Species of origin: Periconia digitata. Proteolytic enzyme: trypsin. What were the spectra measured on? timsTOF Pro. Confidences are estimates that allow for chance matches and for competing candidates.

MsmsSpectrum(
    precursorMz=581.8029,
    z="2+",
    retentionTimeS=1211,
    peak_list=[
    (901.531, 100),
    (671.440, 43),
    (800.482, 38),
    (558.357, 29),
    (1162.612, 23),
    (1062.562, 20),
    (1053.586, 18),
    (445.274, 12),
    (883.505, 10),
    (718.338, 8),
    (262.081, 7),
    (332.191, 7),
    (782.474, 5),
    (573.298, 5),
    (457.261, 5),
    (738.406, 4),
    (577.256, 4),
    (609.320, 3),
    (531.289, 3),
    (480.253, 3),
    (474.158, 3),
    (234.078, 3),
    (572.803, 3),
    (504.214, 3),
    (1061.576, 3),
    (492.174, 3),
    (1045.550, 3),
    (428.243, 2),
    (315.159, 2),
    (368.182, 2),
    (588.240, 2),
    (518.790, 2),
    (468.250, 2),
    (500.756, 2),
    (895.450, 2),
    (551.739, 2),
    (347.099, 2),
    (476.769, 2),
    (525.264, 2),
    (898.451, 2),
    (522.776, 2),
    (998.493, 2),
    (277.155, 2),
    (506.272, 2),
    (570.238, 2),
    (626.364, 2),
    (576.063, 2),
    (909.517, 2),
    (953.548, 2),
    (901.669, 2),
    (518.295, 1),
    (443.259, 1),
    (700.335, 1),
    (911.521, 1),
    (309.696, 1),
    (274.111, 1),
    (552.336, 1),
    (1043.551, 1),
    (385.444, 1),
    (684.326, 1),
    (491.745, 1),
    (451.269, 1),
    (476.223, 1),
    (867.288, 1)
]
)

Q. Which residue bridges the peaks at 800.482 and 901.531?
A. The gap equals 101.049 and corresponds to threonine (T), which has a residue mass of 101.048.

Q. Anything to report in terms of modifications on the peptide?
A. Yes. To be listed: carbamidomethylation on C2.

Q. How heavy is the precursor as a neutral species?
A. 1161.591 Da, where the mass equals 2 times (m/z − 1.00728).

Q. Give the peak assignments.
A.
332.191	y3
445.274	y4
558.357	y5
671.440	y6
800.482	y7
901.531	y8
451.269	y8++
531.289	y9++
262.081	b2
492.174	b4
718.338	b6
428.243	y4-NH3
782.474	y7-H2O
1043.551	y9-H2O
474.158	b4-H2O
700.335	b6-H2O
998.493	b9-H2O
572.803	precursor-H2O++
573.298	precursor-NH3++
1162.612	precursor
457.261	TEIL internal

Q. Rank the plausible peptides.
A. {"TC(cam)TEILINAK": "99%"}

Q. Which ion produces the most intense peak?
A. That peak, m/z 901.531, is y8: the last 8 residues (TEILINAK), charge 1+.

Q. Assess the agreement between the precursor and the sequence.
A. That is an error of -13.0 ppm, since the calculated m/z is 581.8105.

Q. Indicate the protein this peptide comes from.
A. O-methyltransferase C-terminal domain-containing protein (PDIGIT_LOCUS74, A0A9W4U0M3), residues 311 to 320.